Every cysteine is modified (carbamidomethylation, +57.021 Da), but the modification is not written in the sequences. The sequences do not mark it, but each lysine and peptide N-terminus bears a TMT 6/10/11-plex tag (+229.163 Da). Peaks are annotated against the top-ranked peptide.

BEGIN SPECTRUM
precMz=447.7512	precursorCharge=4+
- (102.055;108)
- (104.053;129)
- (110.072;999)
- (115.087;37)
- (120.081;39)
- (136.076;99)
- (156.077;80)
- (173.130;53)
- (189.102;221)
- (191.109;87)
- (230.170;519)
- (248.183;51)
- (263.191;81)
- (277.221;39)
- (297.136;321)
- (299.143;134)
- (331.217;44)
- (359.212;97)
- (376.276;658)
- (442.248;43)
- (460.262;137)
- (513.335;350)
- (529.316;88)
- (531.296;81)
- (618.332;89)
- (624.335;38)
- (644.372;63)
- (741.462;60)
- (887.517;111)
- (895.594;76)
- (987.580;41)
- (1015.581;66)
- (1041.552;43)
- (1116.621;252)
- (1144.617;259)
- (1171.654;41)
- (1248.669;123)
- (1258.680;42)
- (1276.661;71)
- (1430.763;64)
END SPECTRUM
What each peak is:
376.276: y1 +K
513.335: y2 +H
644.372: y3 +M
359.212: b1 +E
460.262: b2 +T
531.296: b3 +A
618.332: b4 +S
887.517: b6 +LR
1015.581: b7 +Q
1144.617: b8 +E
442.248: b2-H2O
331.217: a1
987.580: a7
1116.621: a8
102.055: E immonium
104.053: M immonium
110.072: H immonium
230.170: cleaved tag
Candidate: ETASLRQEMHK (99%)
Mods: only the fixed ones | Chemical formula: C70[13C]8H132N20[15N]2O23S | Calculated monoisotopic mass: 1786.9765 Da | Backbone bonds with an ion: 9 of 10 | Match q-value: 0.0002 | Protein: Apolipoprotein A-I (APOA1, P15497) | Protein's organism: Bos taurus | Observed mass: 1786.976 Da

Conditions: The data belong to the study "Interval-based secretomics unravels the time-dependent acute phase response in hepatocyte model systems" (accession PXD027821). The sample derives from Homo sapiens. Sample conditions: material: secretome (cell culture supernatant). Protease: trypsin. Acquired on Q Exactive.